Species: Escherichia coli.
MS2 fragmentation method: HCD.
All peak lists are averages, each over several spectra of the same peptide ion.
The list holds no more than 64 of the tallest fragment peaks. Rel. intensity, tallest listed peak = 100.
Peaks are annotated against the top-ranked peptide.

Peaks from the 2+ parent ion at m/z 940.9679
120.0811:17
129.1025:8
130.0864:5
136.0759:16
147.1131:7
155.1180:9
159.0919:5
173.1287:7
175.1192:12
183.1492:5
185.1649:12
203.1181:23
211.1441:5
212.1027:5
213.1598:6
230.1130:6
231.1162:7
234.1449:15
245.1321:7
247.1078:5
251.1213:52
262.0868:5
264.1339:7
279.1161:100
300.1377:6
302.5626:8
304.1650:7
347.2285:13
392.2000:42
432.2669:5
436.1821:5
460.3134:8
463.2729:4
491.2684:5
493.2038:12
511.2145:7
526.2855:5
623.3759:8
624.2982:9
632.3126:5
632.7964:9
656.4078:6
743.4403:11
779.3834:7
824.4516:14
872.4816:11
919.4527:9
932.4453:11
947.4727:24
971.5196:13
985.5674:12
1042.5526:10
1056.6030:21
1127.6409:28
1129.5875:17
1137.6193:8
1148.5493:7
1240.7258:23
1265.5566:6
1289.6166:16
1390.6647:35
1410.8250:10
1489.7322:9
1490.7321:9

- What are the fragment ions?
    120.0811 imm(F)
  129.1025 y1-H2O
  130.0864 y1-NH3
  136.0759 imm(Y)
  147.1131 y1
  185.1649 int(LV-CO)
  213.1598 int(LV)
  234.1449 y2
  245.1321 int(ML)
  251.1213 a2
  262.0868 int(TC(cam))
  279.1161 b2
  347.2285 y3
  392.2000 b3
  460.3134 y4
  463.2729 a4
  491.2684 b4
  623.3759 y5
  824.4516 y7
  932.4453 prec-NH3++
  971.5196 y8
  1042.5526 y9
  1129.5875 y10
  1289.6166 y11
  1390.6647 y12
  1489.7322 y13
  1490.7321 y13 iso1

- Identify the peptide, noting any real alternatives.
    FMLVTC(cam)SAFSNYLLSK (prob. 99%)

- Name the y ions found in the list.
  y1, y2, y3, y4, y5, y7, y8, y9, y10, y11, y12 and y13.

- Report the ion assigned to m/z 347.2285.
  The peak at m/z 347.2285 is y3: the last 3 residues (LSK), charge 1+.

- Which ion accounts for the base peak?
  m/z 279.1161 is b2: the first 2 residues (FM), charge 1+.